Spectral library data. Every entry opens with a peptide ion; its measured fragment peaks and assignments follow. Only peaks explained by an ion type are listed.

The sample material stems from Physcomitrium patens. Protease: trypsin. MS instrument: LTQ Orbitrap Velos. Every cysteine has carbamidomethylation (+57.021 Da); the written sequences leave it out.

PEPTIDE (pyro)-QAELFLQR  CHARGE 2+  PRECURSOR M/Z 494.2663
155.081  1 = a2 / 175.119  3 = y1
183.076  2 = b2 / 284.124  2 = a3
286.151  3 = y2-NH3 / 303.178  12 = y2
312.119  12 = b3 / 397.208  6 = a4
399.238  2 = y3-NH3 / 416.261  48 = y3
425.204  8 = b4 / 546.301  6 = y4-NH3
563.330  100 = y4 / 676.413  31 = y5
787.438  5 = y6-H2O / 805.457  3 = y6
Probability: 99%